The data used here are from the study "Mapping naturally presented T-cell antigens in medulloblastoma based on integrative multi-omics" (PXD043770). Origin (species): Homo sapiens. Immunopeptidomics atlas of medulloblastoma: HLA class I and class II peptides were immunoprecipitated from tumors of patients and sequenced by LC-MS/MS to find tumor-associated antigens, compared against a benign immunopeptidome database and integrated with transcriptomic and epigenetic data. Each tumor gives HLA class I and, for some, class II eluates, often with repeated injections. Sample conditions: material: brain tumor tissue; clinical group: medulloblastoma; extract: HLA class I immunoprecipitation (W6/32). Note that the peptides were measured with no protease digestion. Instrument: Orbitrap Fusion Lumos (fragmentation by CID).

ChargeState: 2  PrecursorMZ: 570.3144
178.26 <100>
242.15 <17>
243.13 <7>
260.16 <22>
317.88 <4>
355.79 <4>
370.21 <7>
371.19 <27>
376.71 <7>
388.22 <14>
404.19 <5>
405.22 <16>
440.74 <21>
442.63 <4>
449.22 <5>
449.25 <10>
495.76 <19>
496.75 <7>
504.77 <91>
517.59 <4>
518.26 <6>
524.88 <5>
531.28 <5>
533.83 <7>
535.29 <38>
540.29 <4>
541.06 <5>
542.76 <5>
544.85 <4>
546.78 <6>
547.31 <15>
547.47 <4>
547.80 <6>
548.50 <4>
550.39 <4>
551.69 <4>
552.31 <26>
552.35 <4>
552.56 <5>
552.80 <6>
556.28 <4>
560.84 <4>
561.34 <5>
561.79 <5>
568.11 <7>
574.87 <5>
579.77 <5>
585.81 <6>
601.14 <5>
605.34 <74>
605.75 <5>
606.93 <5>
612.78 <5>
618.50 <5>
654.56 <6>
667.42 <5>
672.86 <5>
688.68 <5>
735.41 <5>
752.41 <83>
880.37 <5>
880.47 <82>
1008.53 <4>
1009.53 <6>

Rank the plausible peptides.
RTFSLFQQL (prob. 99%)

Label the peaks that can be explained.
y2-H2O = 242.15; y2-NH3 = 243.13; y2 = 260.16; y3-H2O = 370.21; y3-NH3 = 371.19; b6^2 = 376.71; y3 = 388.22; int. FQQ = 404.19; b3 = 405.22; b7^2 = 440.74; b8-H2O^2 = 495.76; b8^2 = 504.77; y4-NH3 = 518.26; y4 = 535.29; b5 = 605.34; y6 = 735.41; b6 = 752.41; b7 = 880.47; b8 = 1008.53

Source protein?
Signal transducer and activator of transcription 1-alpha/beta (STAT1, P42224), residues 304 to 312.

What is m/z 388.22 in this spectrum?
m/z 388.22 corresponds to y3, i.e. the last 3 residues (QQL), charge 1+.